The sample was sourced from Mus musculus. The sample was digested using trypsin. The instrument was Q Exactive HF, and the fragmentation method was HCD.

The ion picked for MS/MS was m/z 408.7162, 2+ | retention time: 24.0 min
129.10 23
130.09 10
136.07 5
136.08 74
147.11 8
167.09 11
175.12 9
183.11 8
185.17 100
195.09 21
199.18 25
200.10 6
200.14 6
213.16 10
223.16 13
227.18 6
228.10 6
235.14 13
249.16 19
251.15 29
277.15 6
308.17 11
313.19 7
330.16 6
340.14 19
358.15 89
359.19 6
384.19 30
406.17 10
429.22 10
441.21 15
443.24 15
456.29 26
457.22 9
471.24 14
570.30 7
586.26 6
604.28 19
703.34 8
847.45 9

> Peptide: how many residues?
Length: 7 residues.

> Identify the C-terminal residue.
Aspartate, D.

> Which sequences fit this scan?
IVYGHLD (firm)

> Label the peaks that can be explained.
a2 (185.17), internal YGH (358.15), imm Y (136.08), y3 (384.19), y5 (604.28), y4 (441.21), internal YGHL (471.24), internal GHL (308.17), b2 (213.16), internal VYGH (457.22), y6 (703.34), b5 (570.30), y5-18 (586.26)

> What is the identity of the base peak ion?
The signal at m/z 185.17 is annotated a2: the first 2 residues (IV), charge 1+, minus CO.

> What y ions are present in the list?
y3, y4, y5 and y6.